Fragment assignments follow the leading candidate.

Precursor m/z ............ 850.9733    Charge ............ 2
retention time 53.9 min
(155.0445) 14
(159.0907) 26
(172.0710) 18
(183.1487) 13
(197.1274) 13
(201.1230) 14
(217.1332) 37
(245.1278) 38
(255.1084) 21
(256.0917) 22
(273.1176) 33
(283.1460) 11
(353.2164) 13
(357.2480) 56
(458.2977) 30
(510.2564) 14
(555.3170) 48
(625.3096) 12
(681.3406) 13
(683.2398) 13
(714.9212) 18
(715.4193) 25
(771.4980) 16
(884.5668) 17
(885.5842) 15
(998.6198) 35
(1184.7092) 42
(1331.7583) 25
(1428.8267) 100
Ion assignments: 1428.8267 is y12; 357.2480 is y3; 1184.7092 is y10; 245.1278 is a3; 998.6198 is y9; 273.1176 is b3; 458.2977 is y4; 159.0907 is immonium W; 715.4193 is y12++ isotope; 1331.7583 is y11; 256.0917 is b3-NH3; 255.1084 is b3-H2O; 714.9212 is y12++; 172.0710 is b2; 884.5668 is y8; 771.4980 is y7; 155.0445 is b2-NH3; 201.1230 is internal TV
Putative peptide: NGTPFWNLLTVTPIK
Confidence in the match: 99%
Mods: none; Calculated monoisotopic mass: 1699.9297 Da; Precursor error: +1.4 ppm; Intensity explained: 73%; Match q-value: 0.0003; Observed mass: 1699.932 Da

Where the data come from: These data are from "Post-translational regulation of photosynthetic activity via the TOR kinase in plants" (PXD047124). Taxonomy: Nicotiana benthamiana. Sample details: material: leaf; treatment: biotin labelling; time: 30 min; extract: streptavidin enrichment of biotinylated proteins. Digestion: trypsin. Instrument: Q Exactive (fragmentation by HCD).